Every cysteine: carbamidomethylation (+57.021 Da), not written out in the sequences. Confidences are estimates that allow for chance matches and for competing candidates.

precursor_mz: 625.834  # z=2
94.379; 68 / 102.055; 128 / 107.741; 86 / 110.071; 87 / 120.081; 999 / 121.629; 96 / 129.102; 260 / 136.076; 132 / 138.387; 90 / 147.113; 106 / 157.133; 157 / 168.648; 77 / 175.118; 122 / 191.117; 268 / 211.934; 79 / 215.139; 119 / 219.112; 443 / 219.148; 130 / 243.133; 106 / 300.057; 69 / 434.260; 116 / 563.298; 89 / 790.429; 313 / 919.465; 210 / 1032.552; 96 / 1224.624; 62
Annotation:
ion	m/z
y1	147.113
y4	434.260
y5	563.298
y8	790.429
y9	919.465
y10	1032.552
b2	219.112
y1-H2O	129.102
a2	191.117
int LE-CO	215.139
int LE	243.133
immonium E	102.055
immonium F	120.081
Candidates:
#1 FALEGAVESLSK, probability 99%
PTMs: none
Calculated monoisotopic mass: 1249.6554 Da
Matched intensity: 72%
Backbone bonds with an ion: 6 of 11
Order taken from the database: F1-A2, G5-V7, S9-S11

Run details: The sample was sourced from Aspergillus brasiliensis CBS 101740. Peptides were produced with trypsin as the protease. The mass spectrometer used for acquisition was Q Exactive HF.